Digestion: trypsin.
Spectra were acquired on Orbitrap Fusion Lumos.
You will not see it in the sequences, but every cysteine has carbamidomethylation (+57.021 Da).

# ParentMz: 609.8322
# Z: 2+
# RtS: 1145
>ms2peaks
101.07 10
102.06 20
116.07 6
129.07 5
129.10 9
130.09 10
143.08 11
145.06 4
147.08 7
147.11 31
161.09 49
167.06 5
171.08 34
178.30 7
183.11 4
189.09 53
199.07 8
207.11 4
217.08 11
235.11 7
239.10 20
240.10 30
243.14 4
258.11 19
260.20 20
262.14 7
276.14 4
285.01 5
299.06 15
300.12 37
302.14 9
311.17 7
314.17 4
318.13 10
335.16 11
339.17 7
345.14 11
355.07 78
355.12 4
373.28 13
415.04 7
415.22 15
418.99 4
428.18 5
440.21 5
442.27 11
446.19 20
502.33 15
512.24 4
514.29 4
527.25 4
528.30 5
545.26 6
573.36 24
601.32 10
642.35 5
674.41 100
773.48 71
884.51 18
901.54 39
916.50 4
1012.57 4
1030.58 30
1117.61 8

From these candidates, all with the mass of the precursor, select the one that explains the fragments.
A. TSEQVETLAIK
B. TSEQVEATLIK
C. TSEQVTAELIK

Chosen: C (TSEQVTAELIK). The number of matched b and y ions is 11 for A, 12 for B and 14 for C.

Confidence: confident, 99%
Identified fragments:
m/z 101.07: imm(Q)
m/z 102.06: imm(E)
m/z 129.10: y1-H2O
m/z 130.09: y1-NH3
m/z 147.11: y1
m/z 161.09: a2
m/z 171.08: b2-H2O
m/z 189.09: b2
m/z 199.07: int. SE-H2O
m/z 217.08: int. SE
m/z 240.10: int. EQ-H2O
m/z 243.14: int. EL
m/z 258.11: int. EQ
m/z 260.20: y2
m/z 300.12: b3-H2O
m/z 302.14: int. TAE
m/z 314.17: int. AEL
m/z 318.13: b3
m/z 345.14: int. SEQ
m/z 373.28: y3
m/z 415.22: int. TAEL
m/z 428.18: b4-H2O
m/z 442.27: y8-H2O 2+
m/z 446.19: b4
m/z 502.33: y4
m/z 527.25: b5-H2O
m/z 545.26: b5
m/z 573.36: y5
m/z 601.32: precursor-NH3 2+
m/z 674.41: y6
m/z 773.48: y7
m/z 884.51: y8-NH3
m/z 901.54: y8
m/z 1012.57: y9-H2O
m/z 1030.58: y9
m/z 1117.61: y10